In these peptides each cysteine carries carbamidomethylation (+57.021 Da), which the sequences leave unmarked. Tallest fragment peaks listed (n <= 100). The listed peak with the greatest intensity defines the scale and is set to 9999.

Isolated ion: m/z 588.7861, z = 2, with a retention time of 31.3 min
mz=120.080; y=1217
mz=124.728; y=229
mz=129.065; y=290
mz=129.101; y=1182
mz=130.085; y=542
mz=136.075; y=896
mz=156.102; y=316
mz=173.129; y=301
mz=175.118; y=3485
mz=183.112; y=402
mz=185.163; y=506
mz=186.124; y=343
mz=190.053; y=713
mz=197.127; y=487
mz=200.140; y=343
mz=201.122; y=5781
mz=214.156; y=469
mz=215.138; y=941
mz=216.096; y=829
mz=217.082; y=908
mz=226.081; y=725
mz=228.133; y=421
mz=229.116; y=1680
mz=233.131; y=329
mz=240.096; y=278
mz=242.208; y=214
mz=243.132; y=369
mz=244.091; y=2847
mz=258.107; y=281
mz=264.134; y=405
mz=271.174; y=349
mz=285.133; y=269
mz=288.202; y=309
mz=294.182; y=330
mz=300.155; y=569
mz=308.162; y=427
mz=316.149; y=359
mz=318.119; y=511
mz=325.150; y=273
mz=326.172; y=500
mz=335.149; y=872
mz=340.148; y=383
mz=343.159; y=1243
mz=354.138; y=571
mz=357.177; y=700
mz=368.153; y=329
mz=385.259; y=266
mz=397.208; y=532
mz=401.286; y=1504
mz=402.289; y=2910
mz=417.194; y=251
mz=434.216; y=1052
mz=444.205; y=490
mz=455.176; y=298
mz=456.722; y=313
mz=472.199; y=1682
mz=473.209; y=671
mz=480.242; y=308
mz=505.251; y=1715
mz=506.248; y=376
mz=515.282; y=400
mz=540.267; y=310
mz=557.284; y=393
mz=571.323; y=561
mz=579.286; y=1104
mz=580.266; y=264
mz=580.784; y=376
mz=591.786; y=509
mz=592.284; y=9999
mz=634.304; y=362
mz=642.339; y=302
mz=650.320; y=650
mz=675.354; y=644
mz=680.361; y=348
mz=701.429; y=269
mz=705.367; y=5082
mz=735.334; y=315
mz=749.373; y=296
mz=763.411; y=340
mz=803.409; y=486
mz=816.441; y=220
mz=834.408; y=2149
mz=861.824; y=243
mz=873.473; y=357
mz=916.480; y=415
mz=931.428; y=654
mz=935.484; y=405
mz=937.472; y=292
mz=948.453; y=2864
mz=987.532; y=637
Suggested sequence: DLNEISAVCR
Reliability: 99%
Calculated mass: 1175.5605 Da | Precursor mass error: -2.4 ppm | Share of listed intensity explained: 60% | Protein's organism: Caenorhabditis elegans | Stretches of unproven order: D1-L2
Assigned peaks: y1 at 175.118 | y2 at 335.149 | y3 at 434.216 | y4 at 505.251 | y5 at 592.284 | y6 at 705.367 | y7 at 834.408 | y8 at 948.453 | b2 at 229.116 | b3 at 343.159 | b4 at 472.199 | y2-NH3 at 318.119 | y8-NH3 at 931.428 | b3-H2O at 325.150 | b4-NH3 at 455.176 | a2 at 201.122 | a4 at 444.205 | prec-NH3++ at 580.266 | internal-LN-CO at 200.140 | internal-EI-CO at 215.138 | internal-NE-CO at 216.096 | internal-NE-H2O at 226.081 | internal-LN at 228.133 | internal-EI at 243.132 | internal-NE at 244.091 | internal-LNE at 357.177

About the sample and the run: The sample analysed here came from Caenorhabditis elegans. Immunoprecipitation-mass spectrometry was used to identify protein components of PGL granules in heat-stressed Caenorhabditis elegans embryos. GFP::PGL-3 was pulled down with GFP-Trap beads from extracts of embryos grown at 26 °C and compared with a GFP-only control pull-down. Experimental condition: material: embryos; treatment: heat stress (26 °C); extract: GFP-Trap immunoprecipitation. Protein digestion was performed with trypsin. Note that the data were acquired on Orbitrap Exploris 480 with HCD fragmentation.